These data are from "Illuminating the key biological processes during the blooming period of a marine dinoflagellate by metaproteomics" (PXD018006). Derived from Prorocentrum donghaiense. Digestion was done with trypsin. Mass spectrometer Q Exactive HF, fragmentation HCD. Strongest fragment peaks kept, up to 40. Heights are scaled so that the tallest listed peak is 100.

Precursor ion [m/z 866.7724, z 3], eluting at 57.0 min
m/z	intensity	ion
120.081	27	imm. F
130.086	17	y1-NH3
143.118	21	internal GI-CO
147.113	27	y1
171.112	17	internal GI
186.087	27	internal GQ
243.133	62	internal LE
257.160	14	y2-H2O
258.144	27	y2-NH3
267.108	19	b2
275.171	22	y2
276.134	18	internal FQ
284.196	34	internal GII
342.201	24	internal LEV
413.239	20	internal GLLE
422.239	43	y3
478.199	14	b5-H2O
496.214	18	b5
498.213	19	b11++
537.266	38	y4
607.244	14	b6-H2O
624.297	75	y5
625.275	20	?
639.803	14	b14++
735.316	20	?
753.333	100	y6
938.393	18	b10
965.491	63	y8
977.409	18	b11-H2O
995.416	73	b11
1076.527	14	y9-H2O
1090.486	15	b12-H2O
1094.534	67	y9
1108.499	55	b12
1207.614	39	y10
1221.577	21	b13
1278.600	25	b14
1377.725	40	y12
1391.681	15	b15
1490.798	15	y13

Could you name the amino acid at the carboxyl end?
Lysine [K].

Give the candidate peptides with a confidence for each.
EHSAAEGAGQGIIGLLEVIESDFQK - 99%

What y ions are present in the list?
y1, y2, y3, y4, y5, y6, y8, y9, y10, y12 and y13.

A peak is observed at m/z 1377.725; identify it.
m/z 1377.725, ion y12, the last 12 residues (GLLEVIESDFQK), charge 1+.

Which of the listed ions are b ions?
b2, b5, b10, b11, b12, b13, b14 and b15.